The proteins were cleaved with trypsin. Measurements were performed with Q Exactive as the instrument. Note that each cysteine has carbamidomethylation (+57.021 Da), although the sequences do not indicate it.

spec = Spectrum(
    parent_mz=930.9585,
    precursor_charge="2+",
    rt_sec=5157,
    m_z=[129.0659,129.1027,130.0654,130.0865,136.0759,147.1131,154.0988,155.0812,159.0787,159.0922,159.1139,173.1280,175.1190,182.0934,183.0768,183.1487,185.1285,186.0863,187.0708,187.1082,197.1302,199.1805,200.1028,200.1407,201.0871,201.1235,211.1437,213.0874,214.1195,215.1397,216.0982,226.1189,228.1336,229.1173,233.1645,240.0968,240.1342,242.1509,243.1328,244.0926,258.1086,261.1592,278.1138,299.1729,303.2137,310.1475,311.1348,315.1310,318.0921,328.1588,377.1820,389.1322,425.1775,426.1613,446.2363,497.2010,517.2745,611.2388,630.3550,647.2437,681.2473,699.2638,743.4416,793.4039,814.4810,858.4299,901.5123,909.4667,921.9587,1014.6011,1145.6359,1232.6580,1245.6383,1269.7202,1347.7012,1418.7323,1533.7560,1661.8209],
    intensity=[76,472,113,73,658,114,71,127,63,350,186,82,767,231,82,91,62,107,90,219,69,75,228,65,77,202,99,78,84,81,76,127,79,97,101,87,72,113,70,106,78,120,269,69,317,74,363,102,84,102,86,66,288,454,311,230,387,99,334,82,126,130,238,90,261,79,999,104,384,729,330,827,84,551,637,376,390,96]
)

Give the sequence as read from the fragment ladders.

Precursor m/z 930.9585, charge 2+, neutral mass 1859.902 Da.

y ladder, read from the C-terminal end, beginning with water plus a proton (19.018):
y1 175.1190: +156.1012 = R
y? 446.2363: +271.1173 = possibly D + R (order not shown)
y? 517.2745: +71.0382 = A
y? 630.3550: +113.0805 = L/I
y? 743.4416: +113.0866 = L/I
y? 814.4810: +71.0394 = A
y? 901.5123: +87.0313 = S
y? 1014.6011: +113.0888 = L/I
y? 1145.6359: +131.0348 = M
y? 1232.6580: +87.0221 = S
y? 1347.7012: +115.0432 = D
y? 1418.7323: +71.0311 = A
y? 1533.7560: +115.0237 = D
y? 1661.8209: +128.0649 = Q
Going from the last y ion to the whole peptide (MH+): 199.09 = possibly A + Q (order not shown)

Here is the b series, read from the N-terminus and starting from a proton (1.007):
b2 200.1028: +199.0955 = possibly A + Q (order not shown)
b3 328.1588: +128.0560 = Q

The steps fix <gap 199.0955>QDADSMLSALLA<gap 271.1173>R, where a mass stands for residues that they leave open. Read L as L or I.

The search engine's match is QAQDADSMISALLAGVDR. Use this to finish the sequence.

Gap 199.0955 -> QA (199.096)
Gap 271.1173 -> GVD (271.117)
Calculated mass 1859.905 Da; observed 1859.902 Da.

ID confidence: 99%
Peak assignments:
129.0659,AG internal
173.1280,IS-CO internal
175.1190,y1
182.0934,b2-H2O
183.0768,b2-NH3
185.1285,AL internal
187.0708,DA internal
200.1028,b2
201.1235,IS internal
216.0982,QD-CO internal
228.1336,AGV internal
242.1509,LAG internal
244.0926,QD internal
310.1475,b3-H2O
311.1348,b3-NH3
315.1310,AQD internal
328.1588,b3
389.1322,DADS internal
425.1775,b4-H2O
426.1613,b4-NH3
446.2363,y4
497.2010,b5-NH3
517.2745,y5
611.2388,b6-H2O
630.3550,y6
699.2638,b7-NH3
743.4416,y7
814.4810,y8
901.5123,y9
921.9587,precursor-H2O 2+
1014.6011,y10
1145.6359,y11
1232.6580,y12
1347.7012,y13
1418.7323,y14
1533.7560,y15
1661.8209,y16